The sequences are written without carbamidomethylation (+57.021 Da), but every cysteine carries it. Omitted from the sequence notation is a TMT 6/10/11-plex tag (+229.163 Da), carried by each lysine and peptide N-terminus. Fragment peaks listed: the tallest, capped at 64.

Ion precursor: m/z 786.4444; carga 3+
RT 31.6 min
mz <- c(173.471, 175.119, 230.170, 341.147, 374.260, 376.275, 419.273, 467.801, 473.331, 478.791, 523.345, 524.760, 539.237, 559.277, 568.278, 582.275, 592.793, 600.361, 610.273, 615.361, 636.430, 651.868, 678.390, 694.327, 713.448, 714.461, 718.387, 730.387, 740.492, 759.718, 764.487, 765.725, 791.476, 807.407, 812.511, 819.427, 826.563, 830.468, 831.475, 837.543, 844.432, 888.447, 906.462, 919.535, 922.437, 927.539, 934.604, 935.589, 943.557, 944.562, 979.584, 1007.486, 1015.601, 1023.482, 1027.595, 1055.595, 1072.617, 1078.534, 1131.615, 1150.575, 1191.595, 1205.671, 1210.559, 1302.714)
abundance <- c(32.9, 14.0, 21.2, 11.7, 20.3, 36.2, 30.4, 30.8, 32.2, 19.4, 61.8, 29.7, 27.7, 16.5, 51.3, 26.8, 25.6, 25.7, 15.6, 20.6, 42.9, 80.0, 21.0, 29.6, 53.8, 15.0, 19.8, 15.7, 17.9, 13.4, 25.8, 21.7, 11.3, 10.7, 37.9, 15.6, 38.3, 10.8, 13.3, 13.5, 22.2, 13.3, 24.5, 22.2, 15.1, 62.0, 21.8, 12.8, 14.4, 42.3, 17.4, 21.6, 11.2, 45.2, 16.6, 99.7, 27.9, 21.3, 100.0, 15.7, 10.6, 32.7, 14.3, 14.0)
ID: LQELVDQPPESQQLFK
Confidence: 99%
Not ruled out: none in contention
Chemical formula: C101[13C]8H175N23[15N]2O32
Calculated monoisotopic mass: 2356.3044 Da
Share of listed intensity explained: 36%
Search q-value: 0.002
Protein's organism: Chlamydomonas reinhardtii
Residues the ladder does not order: L1-E3, P9-E10, S11-Q12
Annotated peaks: y1 at 376.275 | y2 at 523.345 | y3 at 636.430 | y4 at 764.487 | y6 at 979.584 | y8 at 1205.671 | y9 at 1302.714 | y9++ at 651.868 | b3 at 600.361 | b4 at 713.448 | b5 at 812.511 | b6 at 927.539 | b7 at 1055.595 | a7 at 1027.595 | int. DQP at 341.147 | whole tag at 230.170

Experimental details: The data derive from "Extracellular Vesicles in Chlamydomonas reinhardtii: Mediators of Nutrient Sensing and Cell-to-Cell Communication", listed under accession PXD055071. The sample derives from Chlamydomonas reinhardtii. The sample: material: extracellular vesicles from culture medium. Enzyme used for proteolysis: trypsin. Fragmentation by HCD; spectra measured on Orbitrap Fusion.